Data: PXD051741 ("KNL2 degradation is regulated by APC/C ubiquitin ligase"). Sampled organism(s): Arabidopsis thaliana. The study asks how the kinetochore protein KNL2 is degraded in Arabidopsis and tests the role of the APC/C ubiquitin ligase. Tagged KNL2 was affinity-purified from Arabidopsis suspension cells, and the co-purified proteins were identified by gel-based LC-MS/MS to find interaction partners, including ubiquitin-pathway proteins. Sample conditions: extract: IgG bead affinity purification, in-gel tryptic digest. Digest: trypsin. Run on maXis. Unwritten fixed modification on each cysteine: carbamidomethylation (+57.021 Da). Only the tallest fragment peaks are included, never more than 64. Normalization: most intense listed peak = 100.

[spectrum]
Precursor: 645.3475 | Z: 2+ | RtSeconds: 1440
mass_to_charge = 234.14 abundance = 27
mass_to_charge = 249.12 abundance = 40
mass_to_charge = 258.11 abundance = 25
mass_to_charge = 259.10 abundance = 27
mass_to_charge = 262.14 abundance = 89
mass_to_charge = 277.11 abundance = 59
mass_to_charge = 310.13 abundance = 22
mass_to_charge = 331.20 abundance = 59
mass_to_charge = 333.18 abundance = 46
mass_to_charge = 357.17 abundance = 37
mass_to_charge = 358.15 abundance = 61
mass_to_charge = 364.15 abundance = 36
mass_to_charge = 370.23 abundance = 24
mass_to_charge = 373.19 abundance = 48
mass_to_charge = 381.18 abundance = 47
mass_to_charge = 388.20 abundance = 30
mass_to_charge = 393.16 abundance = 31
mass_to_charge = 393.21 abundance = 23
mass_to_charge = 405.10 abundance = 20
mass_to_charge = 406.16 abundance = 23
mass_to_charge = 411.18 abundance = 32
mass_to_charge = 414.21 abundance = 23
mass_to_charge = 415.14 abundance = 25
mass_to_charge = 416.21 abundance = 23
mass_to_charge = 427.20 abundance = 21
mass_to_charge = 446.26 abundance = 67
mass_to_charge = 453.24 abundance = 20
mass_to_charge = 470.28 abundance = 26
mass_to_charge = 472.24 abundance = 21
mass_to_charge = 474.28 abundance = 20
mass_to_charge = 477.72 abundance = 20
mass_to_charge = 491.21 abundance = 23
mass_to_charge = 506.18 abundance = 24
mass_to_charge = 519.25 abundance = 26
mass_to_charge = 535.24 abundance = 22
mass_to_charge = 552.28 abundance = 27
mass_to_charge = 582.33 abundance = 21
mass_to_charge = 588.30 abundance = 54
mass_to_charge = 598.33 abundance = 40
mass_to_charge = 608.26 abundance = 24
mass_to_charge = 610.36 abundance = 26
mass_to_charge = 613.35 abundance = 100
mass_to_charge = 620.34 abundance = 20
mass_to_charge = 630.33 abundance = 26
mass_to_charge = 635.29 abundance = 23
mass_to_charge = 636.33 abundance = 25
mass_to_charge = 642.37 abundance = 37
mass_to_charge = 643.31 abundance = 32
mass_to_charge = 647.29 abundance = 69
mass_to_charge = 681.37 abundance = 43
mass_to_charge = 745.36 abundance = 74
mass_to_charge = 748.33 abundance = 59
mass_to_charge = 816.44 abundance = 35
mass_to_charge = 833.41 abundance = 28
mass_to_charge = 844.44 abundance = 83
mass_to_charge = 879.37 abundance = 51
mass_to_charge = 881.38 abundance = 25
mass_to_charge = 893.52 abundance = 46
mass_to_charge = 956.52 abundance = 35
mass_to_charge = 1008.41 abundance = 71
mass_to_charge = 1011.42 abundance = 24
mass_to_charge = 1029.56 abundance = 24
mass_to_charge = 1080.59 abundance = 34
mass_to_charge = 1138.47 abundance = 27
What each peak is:
258.11  int. EAG
262.14  y2
333.18  y3
373.19  b7^2+
414.21  b8-NH3^2+
446.26  y4
453.24  b4-NH3
470.28  b4
598.33  b6
613.35  prec-CH4SO^2+
681.37  b7-CH4SO
745.36  b7
816.44  a8
844.44  b8
893.52  b9-CH4SO
Best match: RLEAGAM(ox)VLADK
Reliability: very high, 99%
Not ruled out: nothing close
Explained intensity: 33%
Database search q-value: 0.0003
Observed mass: 1288.680 Da
Order not shown by the fragments: R1-A4, G5-A6, D11-K12